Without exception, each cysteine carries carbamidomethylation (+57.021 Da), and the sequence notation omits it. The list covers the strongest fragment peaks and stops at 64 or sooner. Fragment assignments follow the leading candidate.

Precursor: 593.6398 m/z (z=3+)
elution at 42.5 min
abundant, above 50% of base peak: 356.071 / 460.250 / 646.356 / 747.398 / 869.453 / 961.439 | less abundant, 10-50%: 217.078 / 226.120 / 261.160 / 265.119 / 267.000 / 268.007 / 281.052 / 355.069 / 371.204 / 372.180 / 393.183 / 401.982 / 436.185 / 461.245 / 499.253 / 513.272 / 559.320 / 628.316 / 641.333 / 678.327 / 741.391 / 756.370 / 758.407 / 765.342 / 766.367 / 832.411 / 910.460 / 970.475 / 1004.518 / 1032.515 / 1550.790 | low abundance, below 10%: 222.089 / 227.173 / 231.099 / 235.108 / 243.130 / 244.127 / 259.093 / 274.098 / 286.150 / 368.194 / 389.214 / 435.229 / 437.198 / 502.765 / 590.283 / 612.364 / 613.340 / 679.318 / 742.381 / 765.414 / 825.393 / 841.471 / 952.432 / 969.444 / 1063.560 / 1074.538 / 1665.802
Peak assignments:
y2: 261.16
y3: 389.21
y4: 460.25
y5: 559.32
y6: 646.36
y7: 747.40
y8: 910.46
y13: 1550.79
y14: 1665.80
b4: 499.25
b6: 741.39
b6^2+: 371.20
b7: 869.45
b7^2+: 435.23
b8: 1032.52
y2-17: 244.13
a8: 1004.52
internal YT: 265.12
Ranked matches:
  IDNRLEQYTSVAQNK	0.99
Mods: none
Molecular formula: C75H123N23O27
Calculated monoisotopic mass: 1777.8959 Da
Intensity explained: 44%
Bond coverage: 11 of 14
Measured neutral mass: 1777.898 Da
Order not shown by the fragments: N3-R4, L5-E6, N14-K15

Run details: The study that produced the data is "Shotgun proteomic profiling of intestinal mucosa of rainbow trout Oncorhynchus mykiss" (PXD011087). The sample was prepared from Oncorhynchus mykiss. Sample conditions: material: posterior intestinal mucosa; treatment: mock exposure (sterile tryptic soya broth); time: 3 days post exposure; extract: FASP tryptic digest. Proteolysis was carried out with trypsin. These spectra were measured on TripleTOF 5600.